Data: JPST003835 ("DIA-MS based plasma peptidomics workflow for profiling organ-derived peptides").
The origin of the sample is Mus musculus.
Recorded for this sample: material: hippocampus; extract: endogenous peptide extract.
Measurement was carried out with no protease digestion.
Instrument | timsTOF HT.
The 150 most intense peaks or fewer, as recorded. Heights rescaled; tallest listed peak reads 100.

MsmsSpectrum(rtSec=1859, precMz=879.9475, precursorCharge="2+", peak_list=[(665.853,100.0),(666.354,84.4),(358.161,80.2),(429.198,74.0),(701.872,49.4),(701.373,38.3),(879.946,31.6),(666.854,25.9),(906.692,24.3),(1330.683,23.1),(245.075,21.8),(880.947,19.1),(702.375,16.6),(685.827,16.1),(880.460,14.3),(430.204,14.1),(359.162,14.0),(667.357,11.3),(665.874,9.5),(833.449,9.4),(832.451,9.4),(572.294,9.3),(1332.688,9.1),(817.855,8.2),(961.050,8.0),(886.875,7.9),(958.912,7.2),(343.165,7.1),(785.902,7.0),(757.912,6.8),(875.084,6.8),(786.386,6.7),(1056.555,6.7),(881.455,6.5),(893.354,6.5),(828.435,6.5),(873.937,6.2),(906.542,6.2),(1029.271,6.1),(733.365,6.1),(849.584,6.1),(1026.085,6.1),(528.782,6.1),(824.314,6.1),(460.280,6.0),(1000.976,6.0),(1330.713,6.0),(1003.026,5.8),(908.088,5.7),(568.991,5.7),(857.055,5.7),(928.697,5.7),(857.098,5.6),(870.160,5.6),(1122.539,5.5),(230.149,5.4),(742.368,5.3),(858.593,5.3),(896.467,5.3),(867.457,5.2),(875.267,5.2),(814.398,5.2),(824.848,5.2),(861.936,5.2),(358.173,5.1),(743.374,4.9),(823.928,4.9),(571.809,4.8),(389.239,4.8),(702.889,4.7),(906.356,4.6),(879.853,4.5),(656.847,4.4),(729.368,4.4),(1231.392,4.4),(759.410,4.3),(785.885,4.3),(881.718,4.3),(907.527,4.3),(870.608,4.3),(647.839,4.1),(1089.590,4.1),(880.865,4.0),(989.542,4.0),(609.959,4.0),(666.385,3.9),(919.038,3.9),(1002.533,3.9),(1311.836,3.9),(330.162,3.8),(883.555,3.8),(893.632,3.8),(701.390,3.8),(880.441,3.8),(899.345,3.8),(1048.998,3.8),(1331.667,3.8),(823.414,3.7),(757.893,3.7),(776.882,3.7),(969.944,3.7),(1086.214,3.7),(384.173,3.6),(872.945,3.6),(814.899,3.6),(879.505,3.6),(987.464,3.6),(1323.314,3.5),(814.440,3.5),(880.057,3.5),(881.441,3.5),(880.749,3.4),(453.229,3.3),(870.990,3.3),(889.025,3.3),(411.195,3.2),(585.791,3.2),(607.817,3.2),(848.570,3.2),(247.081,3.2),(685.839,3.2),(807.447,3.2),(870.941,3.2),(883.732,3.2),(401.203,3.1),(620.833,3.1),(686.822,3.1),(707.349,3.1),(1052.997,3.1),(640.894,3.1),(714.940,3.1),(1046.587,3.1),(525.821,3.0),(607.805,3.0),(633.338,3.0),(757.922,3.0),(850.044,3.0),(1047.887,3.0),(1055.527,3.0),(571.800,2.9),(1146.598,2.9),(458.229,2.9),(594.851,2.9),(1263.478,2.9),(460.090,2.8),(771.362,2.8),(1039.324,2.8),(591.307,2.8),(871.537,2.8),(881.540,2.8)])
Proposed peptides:
  DELAPSGTGVSREALSGL | 99%
Calculated monoisotopic mass: 1757.8796 Da
Error: +0.5 ppm
Explained intensity: 56%
Precursor neutral mass: 1757.880 Da
Order not fixed by the main ion series: D1-E2, P5-S6, G9-V10, S11-R12
Ion assignments:
m/z 665.853: y(14)²⁺
m/z 666.354: y(14)²⁺ M+1
m/z 358.161: b(3)
m/z 429.198: b(4)
m/z 701.872: y(15)²⁺ M+1
m/z 701.373: y(15)²⁺
m/z 879.946: precursor²⁺
m/z 666.854: y(14)²⁺ M+2
m/z 1330.683: y(14)
m/z 245.075: b(2)
m/z 702.375: y(15)²⁺ M+2
m/z 685.827: b(14)²⁺
m/z 430.204: b(4) M+1
m/z 359.162: b(3) M+1
m/z 667.357: y(14)²⁺ M+3
m/z 833.449: y(8) M+1
m/z 832.451: y(8)
m/z 757.912: y(16)²⁺
m/z 786.386: b(16)²⁺ M+1
m/z 733.365: b(15)-H2O²⁺
m/z 460.280: y(5)
m/z 742.368: b(15)²⁺
m/z 814.398: b(17)²⁺
m/z 389.239: y(4)
m/z 656.847: y(14)-H2O²⁺
m/z 785.885: b(16)²⁺
m/z 1089.590: y(11)
m/z 330.162: a(3)
m/z 880.441: precursor²⁺ M+1
m/z 776.882: b(16)-H2O²⁺
m/z 814.899: b(17)²⁺ M+1
m/z 814.440: y(8)-H2O
m/z 585.791: b(12)²⁺
m/z 870.941: precursor-H2O²⁺
m/z 401.203: a(4)
m/z 1146.598: y(12)
m/z 771.362: b(8)